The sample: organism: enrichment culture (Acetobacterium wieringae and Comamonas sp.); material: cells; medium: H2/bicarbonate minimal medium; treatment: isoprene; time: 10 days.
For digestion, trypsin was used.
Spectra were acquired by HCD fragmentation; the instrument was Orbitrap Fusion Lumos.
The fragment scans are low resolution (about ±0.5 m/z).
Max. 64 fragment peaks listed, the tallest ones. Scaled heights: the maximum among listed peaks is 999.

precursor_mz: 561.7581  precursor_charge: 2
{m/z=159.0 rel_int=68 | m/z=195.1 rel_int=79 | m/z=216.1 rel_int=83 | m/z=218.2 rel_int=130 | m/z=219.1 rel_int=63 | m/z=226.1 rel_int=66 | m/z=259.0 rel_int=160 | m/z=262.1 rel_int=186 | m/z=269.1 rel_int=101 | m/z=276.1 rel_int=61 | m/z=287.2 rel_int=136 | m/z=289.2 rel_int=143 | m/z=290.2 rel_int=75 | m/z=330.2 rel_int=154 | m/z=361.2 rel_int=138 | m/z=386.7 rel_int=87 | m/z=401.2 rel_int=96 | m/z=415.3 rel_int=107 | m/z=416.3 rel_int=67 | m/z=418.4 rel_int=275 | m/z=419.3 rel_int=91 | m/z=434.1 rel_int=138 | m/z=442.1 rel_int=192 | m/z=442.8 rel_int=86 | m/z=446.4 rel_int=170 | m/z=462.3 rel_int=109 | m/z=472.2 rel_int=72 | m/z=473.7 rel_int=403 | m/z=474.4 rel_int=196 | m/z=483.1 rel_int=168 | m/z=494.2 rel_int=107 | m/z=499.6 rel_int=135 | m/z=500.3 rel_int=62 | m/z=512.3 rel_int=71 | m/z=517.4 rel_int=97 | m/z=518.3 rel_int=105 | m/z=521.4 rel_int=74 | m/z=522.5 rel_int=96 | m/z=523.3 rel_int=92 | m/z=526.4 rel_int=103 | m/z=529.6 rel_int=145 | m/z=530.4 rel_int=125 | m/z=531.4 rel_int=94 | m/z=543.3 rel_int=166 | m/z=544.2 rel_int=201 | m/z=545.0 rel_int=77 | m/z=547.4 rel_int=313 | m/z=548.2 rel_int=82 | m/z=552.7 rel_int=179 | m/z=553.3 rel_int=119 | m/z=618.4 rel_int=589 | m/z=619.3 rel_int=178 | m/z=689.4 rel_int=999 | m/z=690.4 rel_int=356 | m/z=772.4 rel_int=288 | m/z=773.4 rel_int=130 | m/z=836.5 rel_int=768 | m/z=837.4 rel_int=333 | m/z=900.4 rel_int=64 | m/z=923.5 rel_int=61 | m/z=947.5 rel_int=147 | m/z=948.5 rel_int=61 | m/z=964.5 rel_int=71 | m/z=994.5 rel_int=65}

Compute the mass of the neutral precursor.
1121.502 Da; that is (m/z − 1.00728) times 2.

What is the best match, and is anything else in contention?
{"ASQM(ox)AAEEAAK": "firm, 99%"}

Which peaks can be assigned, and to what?
159.0 is b2, 218.2 is y2, 269.1 is b3-18, 287.2 is b3, 289.2 is y3, 401.2 is y4-17, 418.4 is y4, 419.3 is y4 iso1, 473.7 is y9-18^2, 526.4 is y10^2, 547.4 is y5, 548.2 is y5 iso1, 552.7 is precursor-18^2, 618.4 is y6, 619.3 is y6 iso1, 689.4 is y7, 690.4 is y7 iso1, 836.5 is y8, 837.4 is y8 iso1, 947.5 is y9-17, 964.5 is y9